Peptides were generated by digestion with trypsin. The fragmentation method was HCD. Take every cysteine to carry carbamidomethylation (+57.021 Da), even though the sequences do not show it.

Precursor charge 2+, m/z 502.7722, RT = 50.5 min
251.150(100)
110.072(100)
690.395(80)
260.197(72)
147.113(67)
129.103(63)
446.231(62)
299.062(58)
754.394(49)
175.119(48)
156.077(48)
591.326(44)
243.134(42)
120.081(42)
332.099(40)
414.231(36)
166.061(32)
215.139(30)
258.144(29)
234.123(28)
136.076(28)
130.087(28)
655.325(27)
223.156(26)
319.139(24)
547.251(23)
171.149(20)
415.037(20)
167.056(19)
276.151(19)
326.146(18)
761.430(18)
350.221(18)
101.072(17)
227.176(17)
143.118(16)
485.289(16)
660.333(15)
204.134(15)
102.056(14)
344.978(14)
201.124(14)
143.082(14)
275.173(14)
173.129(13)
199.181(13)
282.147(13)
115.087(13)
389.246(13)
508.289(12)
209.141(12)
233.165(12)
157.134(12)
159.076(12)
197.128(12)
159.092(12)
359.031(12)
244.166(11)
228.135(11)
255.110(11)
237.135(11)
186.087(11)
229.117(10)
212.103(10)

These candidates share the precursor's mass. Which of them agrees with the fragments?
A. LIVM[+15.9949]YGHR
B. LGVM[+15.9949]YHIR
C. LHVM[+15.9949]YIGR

Option C: LHVM[+15.9949]YIGR.

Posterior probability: 99%
Assignments:
b2	251.150
immonium H	110.072
y6-CH4SO	690.395
y7²⁺	446.231
y6	754.394
y1	175.119
y5-CH4SO	591.326
y7-CH4SO²⁺	414.231
immonium Y	136.076
y5	655.325
a2	223.156
b3	350.221
y4	508.289